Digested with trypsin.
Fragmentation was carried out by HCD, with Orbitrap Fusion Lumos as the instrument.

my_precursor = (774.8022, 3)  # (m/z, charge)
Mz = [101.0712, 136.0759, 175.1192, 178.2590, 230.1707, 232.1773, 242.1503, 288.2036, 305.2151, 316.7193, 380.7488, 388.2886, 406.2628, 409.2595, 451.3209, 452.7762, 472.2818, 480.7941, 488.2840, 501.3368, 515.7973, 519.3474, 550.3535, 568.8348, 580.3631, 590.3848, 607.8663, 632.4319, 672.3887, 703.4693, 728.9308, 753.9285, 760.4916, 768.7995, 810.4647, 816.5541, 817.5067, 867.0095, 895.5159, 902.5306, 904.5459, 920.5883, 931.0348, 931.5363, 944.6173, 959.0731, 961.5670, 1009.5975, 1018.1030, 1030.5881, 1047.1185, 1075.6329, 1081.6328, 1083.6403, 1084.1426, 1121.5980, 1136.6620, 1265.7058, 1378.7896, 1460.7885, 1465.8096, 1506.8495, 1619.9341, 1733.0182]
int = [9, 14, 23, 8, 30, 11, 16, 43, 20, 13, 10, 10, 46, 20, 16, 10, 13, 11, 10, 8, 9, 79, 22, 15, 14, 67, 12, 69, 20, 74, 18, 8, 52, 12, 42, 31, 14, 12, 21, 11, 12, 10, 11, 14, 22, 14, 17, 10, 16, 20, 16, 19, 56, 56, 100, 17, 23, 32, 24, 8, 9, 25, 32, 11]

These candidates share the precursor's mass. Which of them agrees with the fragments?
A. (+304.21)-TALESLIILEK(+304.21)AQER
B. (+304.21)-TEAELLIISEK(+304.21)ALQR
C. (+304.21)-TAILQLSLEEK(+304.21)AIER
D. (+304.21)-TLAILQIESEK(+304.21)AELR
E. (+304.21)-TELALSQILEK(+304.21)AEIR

D fits best. A count of matched b and y ions gives 6 for A, 4 for B, 13 for C, 23 for D and 7 for E.

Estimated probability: 99%
Peak annotations: 101.0712 -> imm(Q), 175.1192 -> y1, 242.1503 -> int LQ, 288.2036 -> y2, 305.2151 -> intact tag, 406.2628 -> b1, 488.2840 -> y4, 501.3368 -> b2-H2O, 519.3474 -> b2, 568.8348 -> y7++, 590.3848 -> b3, 703.4693 -> b4, 753.9285 -> y10++, 768.7995 -> parent-H2O+++, 810.4647 -> y11++, 816.5541 -> b5, 867.0095 -> y12++, 902.5306 -> y13++, 920.5883 -> y5, 944.6173 -> b6, 959.0731 -> y14++, 1009.5975 -> b13-NH3++, 1018.1030 -> b13++, 1136.6620 -> y7, 1265.7058 -> y8, 1378.7896 -> y9, 1506.8495 -> y10, 1619.9341 -> y11, 1733.0182 -> y12